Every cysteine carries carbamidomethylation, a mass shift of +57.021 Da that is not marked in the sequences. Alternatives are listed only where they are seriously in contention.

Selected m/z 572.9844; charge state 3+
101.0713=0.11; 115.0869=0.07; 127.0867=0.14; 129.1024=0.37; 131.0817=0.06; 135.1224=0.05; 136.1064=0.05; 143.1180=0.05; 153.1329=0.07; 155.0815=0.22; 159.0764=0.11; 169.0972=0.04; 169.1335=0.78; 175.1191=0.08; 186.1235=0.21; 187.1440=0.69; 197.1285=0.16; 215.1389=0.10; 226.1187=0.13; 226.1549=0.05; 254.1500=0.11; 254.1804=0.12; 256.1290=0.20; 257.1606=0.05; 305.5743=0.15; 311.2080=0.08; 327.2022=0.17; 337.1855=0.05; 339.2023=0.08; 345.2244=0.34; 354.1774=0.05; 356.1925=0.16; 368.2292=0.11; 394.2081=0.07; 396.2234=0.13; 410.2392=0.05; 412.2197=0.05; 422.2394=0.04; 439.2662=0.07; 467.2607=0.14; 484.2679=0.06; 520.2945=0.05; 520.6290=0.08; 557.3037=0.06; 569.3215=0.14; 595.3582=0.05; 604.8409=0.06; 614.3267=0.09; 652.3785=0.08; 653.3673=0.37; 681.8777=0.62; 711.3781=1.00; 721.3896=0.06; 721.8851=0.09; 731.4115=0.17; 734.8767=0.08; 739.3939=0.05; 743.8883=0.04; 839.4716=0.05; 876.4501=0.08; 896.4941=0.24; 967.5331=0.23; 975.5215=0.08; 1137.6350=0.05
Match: TGPVGPAGLAGKPGPDGLR [firm]
Calculated mass: 1715.9319 Da
Mass error: -0.3 ppm
Bonds covered: 14 of 18
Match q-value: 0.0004
Protein match: Collagen alpha-2(XI) chain (Col11a2, Q64739)
Measured neutral mass: 1715.931 Da
Residues whose order the peaks leave open: T1-G2, G8-L9, P15-D16, G17-L18
Assigned peaks: int GP-CO at 127.09 | a2 at 131.08 | int GP at 155.08 | b2 at 159.08 | int PA at 169.10 | int PV-CO at 169.13 | y1 at 175.12 | int GK at 186.12 | int PV at 197.13 | int GPA at 226.12 | int KP at 226.15 | int GPV at 254.15 | b3 at 256.13 | int AGK at 257.16 | b4-H2O at 337.19 | int PAGL at 339.20 | y3 at 345.22 | y7++ at 356.19 | b5-H2O at 394.21 | int PAGLA at 410.24 | b5 at 412.22 | int PVGPA at 422.24 | int PAGLAG at 467.26 | y10++ at 484.27 | y17+++ at 520.29 | y17+++ 13C at 520.63 | y5 at 557.30 | y12++ at 569.32 | y13++ at 604.84 | y6 at 614.33 | y14++ at 653.37 | y15++ at 681.88 | y7 at 711.38 | y16++ at 731.41 | y8 at 839.47 | y9 at 896.49 | y10 at 967.53 | y12 at 1137.64

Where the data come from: organism=Mus musculus. Sample conditions: treatment: pulsed SILAC heavy lysine diet. Enzyme: trypsin. The experiment used HCD for fragmentation.